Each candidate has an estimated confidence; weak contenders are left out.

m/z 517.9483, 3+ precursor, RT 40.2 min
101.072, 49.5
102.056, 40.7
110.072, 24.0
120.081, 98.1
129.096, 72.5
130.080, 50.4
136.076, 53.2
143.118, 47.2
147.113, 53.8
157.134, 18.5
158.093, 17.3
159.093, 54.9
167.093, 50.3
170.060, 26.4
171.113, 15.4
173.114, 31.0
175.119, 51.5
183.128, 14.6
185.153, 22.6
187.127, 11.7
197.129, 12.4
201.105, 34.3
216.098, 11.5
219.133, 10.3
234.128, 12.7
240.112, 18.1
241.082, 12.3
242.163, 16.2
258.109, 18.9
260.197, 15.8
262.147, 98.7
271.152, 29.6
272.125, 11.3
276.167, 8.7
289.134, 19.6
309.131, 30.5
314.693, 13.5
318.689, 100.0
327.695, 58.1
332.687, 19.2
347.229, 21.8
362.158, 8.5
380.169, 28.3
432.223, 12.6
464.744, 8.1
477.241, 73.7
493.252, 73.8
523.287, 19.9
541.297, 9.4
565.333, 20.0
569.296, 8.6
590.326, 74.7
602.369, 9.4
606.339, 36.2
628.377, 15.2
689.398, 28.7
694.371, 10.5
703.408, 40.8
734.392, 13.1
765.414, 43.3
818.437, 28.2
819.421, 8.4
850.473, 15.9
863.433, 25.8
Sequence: (cam)-HNALIQEVISQSR
ID confidence: weak
Not ruled out: H(cam)NALIQEVISQSR - very weak
Same sequence; the site is what is uncertain.
Observed mass: 1550.823 Da
Ions assigned (first sequence): 175.119 y1+ | 262.147 y2+ | 477.241 y4+ | 590.326 y5+ | 689.398 y6+ | 818.437 y7+ | 309.131 b2+ | 380.169 b3+ | 493.252 b4+ | 606.339 b5+ | 734.392 b6+ | 863.433 b7+ | 432.223 b7++ | 158.093 y1-NH3+ | 464.744 y8-H2O++ | 362.158 b3-H2O+ | 167.093 a1+ | 101.072 Imm-Q | 102.056 Imm-E | 110.072 Imm-H

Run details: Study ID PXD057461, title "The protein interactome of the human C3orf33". Source species: Homo sapiens. Sample details: strain: U2OS; material: cells; genotype: stable expression of 3xFlag-tagged C3orf33; treatment: anti-Flag affinity purification; medium: DMEM high glucose with 10% FBS; extract: anti-Flag bead eluate (3xFlag peptide competition). Digestion of the proteins employed trypsin. Tandem mass spectra were obtained on Q Exactive.